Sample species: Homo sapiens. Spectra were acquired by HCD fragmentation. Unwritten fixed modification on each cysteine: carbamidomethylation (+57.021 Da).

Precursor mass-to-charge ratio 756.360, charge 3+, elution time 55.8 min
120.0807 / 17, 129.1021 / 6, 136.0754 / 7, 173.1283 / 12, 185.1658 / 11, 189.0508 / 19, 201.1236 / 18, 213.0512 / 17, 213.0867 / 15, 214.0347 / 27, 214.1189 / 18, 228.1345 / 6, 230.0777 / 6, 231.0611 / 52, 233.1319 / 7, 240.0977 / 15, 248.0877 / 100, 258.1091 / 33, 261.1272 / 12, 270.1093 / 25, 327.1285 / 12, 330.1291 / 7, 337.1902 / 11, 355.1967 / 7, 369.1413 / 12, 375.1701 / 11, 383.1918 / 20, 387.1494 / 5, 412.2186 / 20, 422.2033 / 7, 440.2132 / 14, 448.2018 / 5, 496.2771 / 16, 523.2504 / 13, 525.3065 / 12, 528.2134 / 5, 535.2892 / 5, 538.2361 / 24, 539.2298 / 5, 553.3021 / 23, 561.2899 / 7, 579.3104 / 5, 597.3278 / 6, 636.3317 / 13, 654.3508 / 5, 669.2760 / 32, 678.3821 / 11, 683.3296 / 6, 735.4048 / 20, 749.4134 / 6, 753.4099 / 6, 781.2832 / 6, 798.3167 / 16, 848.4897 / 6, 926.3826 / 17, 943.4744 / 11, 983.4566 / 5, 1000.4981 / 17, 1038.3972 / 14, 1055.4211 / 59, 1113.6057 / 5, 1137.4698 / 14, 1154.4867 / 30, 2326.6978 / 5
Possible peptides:
1. M(ox)LNYMEQEVIGPDGIITVND (confident, 99%)
PTMs: oxidation on M1
Molecular formula: C97H155N23O35S2
Theoretical neutral mass: 2266.0497 Da
Share of listed intensity explained: 68%
Cleavages seen: 13 of 19
From protein: Ropporin-1A (ROPN1, Q9HAT0)
Taxon: Homo sapiens
Neutral mass: 2266.058 Da
Order not shown by the fragments: M1-L2, P12-I15, T17-V18, N19-D20
Ions assigned: 136.0754 is Imm-Y; 173.1283 is int TV-CO; 201.1236 is int TV; 213.0867 is int PD; 214.1189 is int VN; 228.1345 is int LN; 230.0777 is y2-H2O; 231.0611 is y2-NH3; 233.1319 is a2; 240.0977 is int EQ-H2O; 248.0877 is y2; 258.1091 is int EQ; 261.1272 is b2; 270.1093 is int GPD; 327.1285 is int GPDG; 330.1291 is y3-NH3; 369.1413 is int EQE-H2O; 375.1701 is b3; 383.1918 is int IGPD; 387.1494 is int EQE; 448.2018 is y4; 496.2771 is int PDGII; 538.2361 is b4; 561.2899 is y5; 597.3278 is int PDGIIT; 669.2760 is b5; 781.2832 is b6-NH3; 798.3167 is b6; 926.3826 is b7; 943.4744 is y9; 1000.4981 is y10; 1038.3972 is b8-NH3; 1055.4211 is b8; 1137.4698 is b9-NH3; 1154.4867 is b9